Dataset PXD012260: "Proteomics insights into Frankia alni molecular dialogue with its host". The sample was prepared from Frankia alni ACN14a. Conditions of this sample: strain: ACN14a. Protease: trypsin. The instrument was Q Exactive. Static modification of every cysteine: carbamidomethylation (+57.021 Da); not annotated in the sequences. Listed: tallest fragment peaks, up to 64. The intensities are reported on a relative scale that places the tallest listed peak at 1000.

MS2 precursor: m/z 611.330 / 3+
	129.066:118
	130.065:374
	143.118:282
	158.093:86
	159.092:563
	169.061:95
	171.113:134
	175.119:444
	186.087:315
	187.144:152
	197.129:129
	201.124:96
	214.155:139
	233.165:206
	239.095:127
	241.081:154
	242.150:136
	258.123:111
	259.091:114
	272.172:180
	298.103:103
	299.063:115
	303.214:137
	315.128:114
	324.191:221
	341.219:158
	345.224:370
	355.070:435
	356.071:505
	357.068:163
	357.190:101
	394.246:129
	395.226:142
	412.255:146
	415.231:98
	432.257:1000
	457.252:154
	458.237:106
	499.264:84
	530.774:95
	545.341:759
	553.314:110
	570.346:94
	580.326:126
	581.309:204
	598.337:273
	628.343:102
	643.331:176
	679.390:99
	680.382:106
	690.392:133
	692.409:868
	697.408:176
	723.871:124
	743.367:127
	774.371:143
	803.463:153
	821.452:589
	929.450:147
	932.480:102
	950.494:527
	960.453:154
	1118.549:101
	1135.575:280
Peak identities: 175.119 [y1]; 345.224 [y3]; 432.257 [y4]; 545.341 [y5]; 692.409 [y6]; 821.452 [y7]; 950.494 [y8]; 1135.575 [y10]; 242.150 [b2]; 341.219 [b3]; 412.255 [b4]; 598.337 [b5]; 697.408 [b6]; 158.093 [y1-NH3]; 415.231 [y4-NH3]; 932.480 [y8-H2O]; 530.774 [y9-H2O²⁺]; 1118.549 [y10-NH3]; 324.191 [b3-NH3]; 394.246 [b4-H2O]; 395.226 [b4-NH3]; 580.326 [b5-H2O]; 581.309 [b5-NH3]; 679.390 [b6-H2O]; 680.382 [b6-NH3]; 214.155 [a2]; 143.118 [internal-VA-CO]; 171.113 [internal-VA]; 186.087 [internal-GQ]; 201.124 [internal-LS]; 241.081 [internal-EE-H2O]; 258.123 [internal-AW]; 259.091 [internal-EE]; 315.128 [internal-GQE]; 357.190 [internal-VAW]; 159.092 [immonium W]
Plausible peptides:
1. QLVAWVGQEEFLSGLR (very strong)
Modifications: none
Formula: C84H130N22O24
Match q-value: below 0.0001
Protein: Aminopeptidase N (FRAAL1858, Q0RPM3)
Protein's organism: Frankia alni
Neutral mass: 1830.968 Da
Apparently also in the isolation window: FLWMWPNAR, 2+, precursor 610.81. Ions: 457.252 [y4]; 643.331 [y5]; 774.371 [y6]; 960.453 [y7]